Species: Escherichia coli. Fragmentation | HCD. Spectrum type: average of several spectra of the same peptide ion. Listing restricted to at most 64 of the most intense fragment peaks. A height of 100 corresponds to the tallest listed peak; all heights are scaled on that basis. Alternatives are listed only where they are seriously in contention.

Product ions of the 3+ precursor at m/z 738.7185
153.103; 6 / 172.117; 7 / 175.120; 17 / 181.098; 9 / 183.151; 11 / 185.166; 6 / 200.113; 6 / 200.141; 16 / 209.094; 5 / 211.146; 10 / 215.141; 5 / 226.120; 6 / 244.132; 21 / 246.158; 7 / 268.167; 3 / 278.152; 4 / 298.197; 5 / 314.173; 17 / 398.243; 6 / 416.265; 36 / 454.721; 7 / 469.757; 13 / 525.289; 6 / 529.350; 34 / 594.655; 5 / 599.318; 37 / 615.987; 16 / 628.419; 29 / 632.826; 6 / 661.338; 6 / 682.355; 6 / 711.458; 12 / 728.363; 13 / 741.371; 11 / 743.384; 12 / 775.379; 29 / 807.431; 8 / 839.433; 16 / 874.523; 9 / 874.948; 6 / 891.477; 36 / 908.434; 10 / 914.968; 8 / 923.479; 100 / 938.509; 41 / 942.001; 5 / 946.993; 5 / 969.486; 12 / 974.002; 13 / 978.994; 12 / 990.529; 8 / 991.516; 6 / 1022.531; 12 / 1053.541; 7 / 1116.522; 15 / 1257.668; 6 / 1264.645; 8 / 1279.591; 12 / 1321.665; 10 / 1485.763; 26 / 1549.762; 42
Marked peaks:
- 153.103: b2-H2O
- 175.120: y1
- 200.141: internal AK
- 246.158: y2
- 268.167: b3
- 398.243: internal TPAK
- 416.265: y4
- 525.289: internal PAKPM
- 529.350: y5
- 628.419: y6
- 632.826: y11^2+
- 661.338: y12^2+
- 711.458: y7-CH4SO
- 743.384: y14-CH4SO^2+
- 775.379: y14^2+
- 807.431: y15-CH4SO^2+
- 839.433: y15^2+
- 874.523: y8-CH4SO
- 874.948: y16^2+
- 891.477: y17-CH4SO^2+
- 914.968: y17-NH3^2+
- 923.479: y17^2+
- 942.001: y18-CH4SO^2+
- 974.002: y18^2+
- 990.529: y19-CH4SO^2+
- 1022.531: y19^2+
- 1053.541: y9
- 1257.668: y12-CH4SO
- 1264.645: y11
- 1321.665: y12
- 1485.763: y14-CH4SO
- 1549.762: y14
Candidates: {"VAPTPAKPMGPNDYM[Oxidation]VIGLAR": "firm, 99%"}
Modified residues: oxidation on M15; Chemical formula: C98H160N26O28S2; Theoretical neutral mass: 2213.1337 Da; Cleavages seen: 14 of 20